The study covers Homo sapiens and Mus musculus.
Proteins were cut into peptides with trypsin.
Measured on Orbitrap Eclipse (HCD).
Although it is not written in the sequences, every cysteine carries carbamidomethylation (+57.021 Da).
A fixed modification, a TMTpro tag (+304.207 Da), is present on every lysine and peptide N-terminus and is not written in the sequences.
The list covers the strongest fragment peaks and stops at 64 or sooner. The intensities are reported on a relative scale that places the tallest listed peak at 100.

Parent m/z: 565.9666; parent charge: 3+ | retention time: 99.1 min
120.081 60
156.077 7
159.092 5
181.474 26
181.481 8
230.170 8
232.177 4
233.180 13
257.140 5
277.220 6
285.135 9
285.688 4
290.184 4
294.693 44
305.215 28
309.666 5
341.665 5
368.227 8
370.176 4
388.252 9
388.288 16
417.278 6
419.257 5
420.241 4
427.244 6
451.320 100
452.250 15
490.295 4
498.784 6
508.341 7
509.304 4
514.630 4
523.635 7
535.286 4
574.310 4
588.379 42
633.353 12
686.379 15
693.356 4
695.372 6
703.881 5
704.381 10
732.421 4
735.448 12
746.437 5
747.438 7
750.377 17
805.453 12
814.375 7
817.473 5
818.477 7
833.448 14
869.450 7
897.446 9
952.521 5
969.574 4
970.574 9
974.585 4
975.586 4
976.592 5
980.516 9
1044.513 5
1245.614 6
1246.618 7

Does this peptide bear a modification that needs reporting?
Yes, report oxidation on M1 and oxidation on M2.

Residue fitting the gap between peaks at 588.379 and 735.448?
Observed difference: 147.069. Matching residue: phenylalanine (F). Residue mass: 147.068.

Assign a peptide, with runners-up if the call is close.
M(+15.99)M(+15.99)TGGFFHK
Confidence in the match: near certain

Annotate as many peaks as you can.
451.320 = y1, 588.379 = y2, 294.693 = y2++, 735.448 = y3, 368.227 = y3++, 498.784 = y6++, 452.250 = b1, 814.375 = b5, 535.286 = b2-CH4SO, 693.356 = b4-CH4SO, 750.377 = b5-CH4SO, 897.446 = b6-CH4SO, 1044.513 = b7-CH4SO, 257.140 = int. FH-CO, 285.135 = int. FH, 120.081 = immonium F, 305.215 = whole tag

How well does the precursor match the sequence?
The calculated value is m/z 565.9663, and the resulting error is +0.6 ppm.

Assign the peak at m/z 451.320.
You are looking at y1 at m/z 451.320, which corresponds to the last residue (K), charge 1+.

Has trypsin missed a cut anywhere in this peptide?
There are none.

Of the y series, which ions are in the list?
y1, y2, y3 and y6.